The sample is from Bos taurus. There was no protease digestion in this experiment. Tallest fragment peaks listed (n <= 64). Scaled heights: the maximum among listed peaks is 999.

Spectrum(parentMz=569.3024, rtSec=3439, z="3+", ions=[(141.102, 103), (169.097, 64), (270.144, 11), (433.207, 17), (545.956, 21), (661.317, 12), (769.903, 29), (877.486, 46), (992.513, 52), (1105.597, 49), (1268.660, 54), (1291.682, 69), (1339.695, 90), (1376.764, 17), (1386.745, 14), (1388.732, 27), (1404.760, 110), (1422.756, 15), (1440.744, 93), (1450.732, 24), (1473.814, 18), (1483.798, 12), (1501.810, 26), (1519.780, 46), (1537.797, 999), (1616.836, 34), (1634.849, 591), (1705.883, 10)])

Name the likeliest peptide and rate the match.
APPTAYIDFARQKLD
Match probability: 0.99

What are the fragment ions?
{"a(2)": 141.102, "b(2)": 169.097, "internal PTA": 270.144, "internal PTAY": 433.207, "internal PTAYID": 661.317, "y(7)": 877.486, "y(8)": 992.513, "y(9)": 1105.597, "y(10)": 1268.660, "y(11)": 1339.695, "y(12)": 1440.744, "y(13)-H2O": 1519.780, "y(13)": 1537.797, "y(14)-H2O": 1616.836, "y(14)": 1634.849, "precursor": 1705.883}